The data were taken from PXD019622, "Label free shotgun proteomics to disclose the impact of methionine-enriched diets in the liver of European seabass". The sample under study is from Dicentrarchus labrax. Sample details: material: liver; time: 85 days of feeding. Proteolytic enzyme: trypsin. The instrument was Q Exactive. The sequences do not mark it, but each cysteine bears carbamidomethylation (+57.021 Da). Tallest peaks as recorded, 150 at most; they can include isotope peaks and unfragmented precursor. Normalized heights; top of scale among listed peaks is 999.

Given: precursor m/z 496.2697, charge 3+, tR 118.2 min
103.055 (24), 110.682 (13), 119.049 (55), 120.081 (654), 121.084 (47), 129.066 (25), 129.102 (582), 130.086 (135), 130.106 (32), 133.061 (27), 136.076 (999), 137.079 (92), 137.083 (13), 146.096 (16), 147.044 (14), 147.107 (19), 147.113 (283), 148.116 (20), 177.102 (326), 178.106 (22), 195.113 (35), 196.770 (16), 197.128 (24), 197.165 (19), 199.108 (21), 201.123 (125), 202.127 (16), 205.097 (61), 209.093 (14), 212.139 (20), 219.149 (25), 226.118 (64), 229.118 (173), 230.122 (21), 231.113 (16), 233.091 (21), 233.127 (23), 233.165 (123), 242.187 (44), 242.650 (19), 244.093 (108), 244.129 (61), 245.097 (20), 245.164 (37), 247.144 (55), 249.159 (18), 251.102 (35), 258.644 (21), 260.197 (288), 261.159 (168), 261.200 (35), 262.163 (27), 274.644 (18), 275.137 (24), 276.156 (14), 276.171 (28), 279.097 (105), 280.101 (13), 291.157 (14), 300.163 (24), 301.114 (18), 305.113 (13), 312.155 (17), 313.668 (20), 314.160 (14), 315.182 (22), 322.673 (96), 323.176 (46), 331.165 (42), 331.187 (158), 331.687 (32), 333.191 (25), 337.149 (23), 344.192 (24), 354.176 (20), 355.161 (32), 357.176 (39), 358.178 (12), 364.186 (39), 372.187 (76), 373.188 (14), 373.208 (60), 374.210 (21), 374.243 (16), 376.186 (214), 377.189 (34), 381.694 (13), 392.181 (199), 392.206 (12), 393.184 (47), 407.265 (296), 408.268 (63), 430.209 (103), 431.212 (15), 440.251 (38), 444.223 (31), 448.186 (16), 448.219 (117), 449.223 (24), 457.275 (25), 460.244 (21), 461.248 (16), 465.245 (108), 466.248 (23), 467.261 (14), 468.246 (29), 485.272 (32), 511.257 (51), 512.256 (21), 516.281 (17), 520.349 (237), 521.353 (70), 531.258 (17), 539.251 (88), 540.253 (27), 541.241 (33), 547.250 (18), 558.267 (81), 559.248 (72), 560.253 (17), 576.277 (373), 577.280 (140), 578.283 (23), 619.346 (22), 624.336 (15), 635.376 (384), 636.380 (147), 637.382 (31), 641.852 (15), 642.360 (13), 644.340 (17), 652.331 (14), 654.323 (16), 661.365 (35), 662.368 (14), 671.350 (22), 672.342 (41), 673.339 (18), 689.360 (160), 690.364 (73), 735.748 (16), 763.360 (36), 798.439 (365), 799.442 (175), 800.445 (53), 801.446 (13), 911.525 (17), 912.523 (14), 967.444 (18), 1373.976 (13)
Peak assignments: 147.113 is y1 +K; 260.197 is y2 +L; 407.265 is y3 +F; 520.349 is y4 +I; 635.376 is y5 +D; 798.439 is y6 +Y; 911.525 is y7 +I; 641.852 is y10^2+ +KDQ; 205.097 is b2 +GF; 333.191 is b3 +K; 448.219 is b4 +D; 576.277 is b5 +Q; 689.360 is b6 +I; 967.444 is b8 +YD; 129.102 is y1-18; 130.086 is y1-17; 242.187 is y2-18; 315.182 is b3-18; 430.209 is b4-18; 558.267 is b5-18; 559.248 is b5-17; 671.350 is b6-18; 177.102 is a2; 661.365 is a6; 201.123 is int DI-28; 229.118 is int DI; 233.165 is int IF-28; 244.093 is int DQ; 244.129 is int KD; 251.102 is int YD-28; 261.159 is int IF; 276.171 is int FK; 279.097 is int YD; 357.176 is int DQI; 372.187 is int KDQ; 374.243 is int IFL; 376.186 is int DIF; 392.181 is int IYD; 485.272 is int KDQI; 539.251 is int YDIF; 120.081 is Imm-F; 136.076 is Imm-Y; 121.084 is Imm-F 13C; 130.106 is y1-18 13C; 137.079 is Imm-Y 13C; 148.116 is y1 13C; 178.106 is a2 13C; 202.127 is int DI-28 13C; 230.122 is int DI 13C; 245.097 is int DQ 13C; 261.200 is y2 13C; 262.163 is int IF 13C; 280.101 is int YD 13C; 358.178 is int DQI 13C; 373.188 is int KDQ 13C; 377.189 is int DIF 13C; 393.184 is int IYD 13C; 408.268 is y3 13C; 431.212 is b4-18 13C; 449.223 is b4 13C; 521.353 is y4 13C; 540.253 is int YDIF 13C; 560.253 is b5-17 13C; 577.280 is b5 13C; 578.283 is b5 13C2; 636.380 is y5 13C; 637.382 is y5 13C2; 662.368 is a6 13C; 690.364 is b6 13C; 799.442 is y6 13C; 800.445 is y6 13C2; 801.446 is y6 13C3; 912.523 is y7 13C
Sequence: GFKDQIYDIFLK (prob. 99%)
Modified residues: none
Calculated mass: 1485.7868 Da
Explained intensity: 80%
Bond coverage: 10 of 11
Protein match: RNA helicase (LOC127349463, A0A8C4EDY4)
Residues: 236-247
Precursor neutral mass: 1485.787 Da
Residues whose order the peaks leave open: G1-F2